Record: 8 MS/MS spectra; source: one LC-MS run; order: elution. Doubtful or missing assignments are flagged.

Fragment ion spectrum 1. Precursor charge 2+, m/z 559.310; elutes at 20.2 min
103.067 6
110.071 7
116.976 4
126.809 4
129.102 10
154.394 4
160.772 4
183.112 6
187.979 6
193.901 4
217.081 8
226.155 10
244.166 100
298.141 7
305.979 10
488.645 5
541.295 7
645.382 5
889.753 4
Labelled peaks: 244.166 is y2 | 129.102 is y1-H2O | 226.155 is y2-H2O
Best candidate: KNFDRNVPK - 50%

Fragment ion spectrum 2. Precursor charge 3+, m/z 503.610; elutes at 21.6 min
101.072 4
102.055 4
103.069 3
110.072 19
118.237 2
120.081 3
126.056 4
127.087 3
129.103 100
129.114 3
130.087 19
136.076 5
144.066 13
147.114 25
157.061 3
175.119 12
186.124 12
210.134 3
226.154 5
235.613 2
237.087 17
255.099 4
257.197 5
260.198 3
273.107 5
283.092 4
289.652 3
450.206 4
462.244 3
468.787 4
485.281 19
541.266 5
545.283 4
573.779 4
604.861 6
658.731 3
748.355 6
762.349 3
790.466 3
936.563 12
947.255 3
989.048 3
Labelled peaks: none made
Best candidate: none found

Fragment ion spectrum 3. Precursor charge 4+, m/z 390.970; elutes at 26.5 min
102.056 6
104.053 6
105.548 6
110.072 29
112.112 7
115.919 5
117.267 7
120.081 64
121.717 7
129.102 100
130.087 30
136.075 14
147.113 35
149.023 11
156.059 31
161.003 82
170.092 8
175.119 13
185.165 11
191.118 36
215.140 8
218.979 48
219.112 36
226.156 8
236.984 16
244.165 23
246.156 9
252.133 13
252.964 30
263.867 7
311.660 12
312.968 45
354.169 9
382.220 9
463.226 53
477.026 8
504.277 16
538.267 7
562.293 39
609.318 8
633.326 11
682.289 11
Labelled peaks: none made
Best candidate: no confident match

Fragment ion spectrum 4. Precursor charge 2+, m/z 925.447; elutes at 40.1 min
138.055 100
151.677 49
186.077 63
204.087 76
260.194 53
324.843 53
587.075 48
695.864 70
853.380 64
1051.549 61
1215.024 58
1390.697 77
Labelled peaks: 260.194 is y2 | 1051.549 is y9 | 1390.697 is y12 | 695.864 is y12(2+)
Best candidate: SENEPIENEAAKYDLK - 40%

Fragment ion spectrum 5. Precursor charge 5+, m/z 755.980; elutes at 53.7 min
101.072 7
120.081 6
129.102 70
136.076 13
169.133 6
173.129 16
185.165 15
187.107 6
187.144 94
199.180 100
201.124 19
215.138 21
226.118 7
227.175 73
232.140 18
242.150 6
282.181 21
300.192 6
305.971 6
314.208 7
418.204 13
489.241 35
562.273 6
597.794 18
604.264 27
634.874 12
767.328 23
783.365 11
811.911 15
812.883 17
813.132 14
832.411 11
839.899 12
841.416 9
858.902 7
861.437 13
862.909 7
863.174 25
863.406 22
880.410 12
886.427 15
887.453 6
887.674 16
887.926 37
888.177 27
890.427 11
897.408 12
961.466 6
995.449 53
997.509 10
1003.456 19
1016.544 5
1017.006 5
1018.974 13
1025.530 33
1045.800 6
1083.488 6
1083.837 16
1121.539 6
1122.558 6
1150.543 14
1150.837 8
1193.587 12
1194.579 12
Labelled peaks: none made
Best candidate: not identified

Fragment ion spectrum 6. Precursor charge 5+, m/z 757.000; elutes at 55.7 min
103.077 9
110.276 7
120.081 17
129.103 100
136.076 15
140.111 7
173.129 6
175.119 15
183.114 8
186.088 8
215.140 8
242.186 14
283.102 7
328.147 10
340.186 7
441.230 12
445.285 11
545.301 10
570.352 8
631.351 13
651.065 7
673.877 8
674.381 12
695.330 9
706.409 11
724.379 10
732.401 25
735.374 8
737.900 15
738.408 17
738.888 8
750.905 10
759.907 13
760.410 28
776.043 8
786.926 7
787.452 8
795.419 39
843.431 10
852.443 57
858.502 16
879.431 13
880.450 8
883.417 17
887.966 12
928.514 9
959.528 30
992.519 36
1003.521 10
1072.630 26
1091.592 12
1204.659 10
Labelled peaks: none made
Best candidate: unassigned

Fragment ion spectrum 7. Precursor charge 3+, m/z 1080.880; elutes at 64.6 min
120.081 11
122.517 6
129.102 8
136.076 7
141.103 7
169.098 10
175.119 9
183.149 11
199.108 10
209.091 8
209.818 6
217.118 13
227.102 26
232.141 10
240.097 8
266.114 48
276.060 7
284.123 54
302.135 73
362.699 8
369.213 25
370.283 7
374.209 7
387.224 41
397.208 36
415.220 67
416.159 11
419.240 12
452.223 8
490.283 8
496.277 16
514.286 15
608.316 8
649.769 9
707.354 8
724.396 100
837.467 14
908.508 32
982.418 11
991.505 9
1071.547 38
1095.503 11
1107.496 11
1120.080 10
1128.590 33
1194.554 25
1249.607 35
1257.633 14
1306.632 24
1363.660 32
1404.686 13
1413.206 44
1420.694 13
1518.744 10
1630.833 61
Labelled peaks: none made
Best candidate: none found

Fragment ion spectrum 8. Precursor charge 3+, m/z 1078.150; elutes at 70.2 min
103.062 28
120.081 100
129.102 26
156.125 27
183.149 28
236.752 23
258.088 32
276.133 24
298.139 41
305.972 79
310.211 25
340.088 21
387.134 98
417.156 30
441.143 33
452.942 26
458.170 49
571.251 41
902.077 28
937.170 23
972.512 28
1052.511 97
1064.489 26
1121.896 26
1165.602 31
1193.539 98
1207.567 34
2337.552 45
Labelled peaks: none made
Best candidate: not identified

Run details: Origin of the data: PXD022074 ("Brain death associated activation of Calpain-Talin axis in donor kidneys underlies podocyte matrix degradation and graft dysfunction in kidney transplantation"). Source species: Homo sapiens. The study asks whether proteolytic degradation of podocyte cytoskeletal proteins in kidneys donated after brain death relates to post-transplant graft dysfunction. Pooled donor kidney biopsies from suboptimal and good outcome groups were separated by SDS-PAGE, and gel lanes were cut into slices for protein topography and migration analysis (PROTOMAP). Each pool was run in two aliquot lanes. The sample: run type: fraction series; material: kidney cortex biopsy, pooled; fraction: gel slice 15. Digestion enzyme: trypsin. Recorded on Q Exactive HF.